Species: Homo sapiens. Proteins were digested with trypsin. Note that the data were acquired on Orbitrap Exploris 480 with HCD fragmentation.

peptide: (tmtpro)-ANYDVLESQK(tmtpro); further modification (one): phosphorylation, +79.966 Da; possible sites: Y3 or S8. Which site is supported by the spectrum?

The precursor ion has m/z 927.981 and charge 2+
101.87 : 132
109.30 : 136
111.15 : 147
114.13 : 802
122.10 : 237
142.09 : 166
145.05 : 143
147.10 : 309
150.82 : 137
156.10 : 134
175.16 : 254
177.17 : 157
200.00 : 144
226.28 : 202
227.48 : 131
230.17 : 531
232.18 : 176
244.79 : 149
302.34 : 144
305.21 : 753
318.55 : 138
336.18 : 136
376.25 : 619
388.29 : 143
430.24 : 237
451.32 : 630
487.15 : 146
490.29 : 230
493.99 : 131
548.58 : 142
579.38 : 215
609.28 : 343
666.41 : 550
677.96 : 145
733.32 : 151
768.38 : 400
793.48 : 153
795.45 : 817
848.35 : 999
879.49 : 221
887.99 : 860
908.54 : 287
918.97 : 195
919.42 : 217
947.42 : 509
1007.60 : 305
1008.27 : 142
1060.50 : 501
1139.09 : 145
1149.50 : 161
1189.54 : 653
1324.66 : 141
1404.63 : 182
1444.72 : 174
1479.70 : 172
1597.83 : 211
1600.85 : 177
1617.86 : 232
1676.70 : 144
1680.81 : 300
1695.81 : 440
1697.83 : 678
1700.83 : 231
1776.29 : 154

y4 at 795.45, b4 at 848.35 and b7 at 1189.54 can be matched with the modification on Y3, but not with it on S8. The site is Y3, and the peptide is written (tmtpro)-ANY(ph)DVLESQK(tmtpro).

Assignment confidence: 0.99
Peak assignments:
- 451.32: y1
- 579.38: y2
- 666.41: y3
- 795.45: y4
- 908.54: y5
- 1007.60: y6
- 1479.70: y9
- 376.25: b1
- 490.29: b2
- 733.32: b3
- 848.35: b4
- 947.42: b5
- 1060.50: b6
- 1189.54: b7
- 1404.63: b9
- 919.42: a5
- 918.97: p-H2O++
- 305.21: intact tag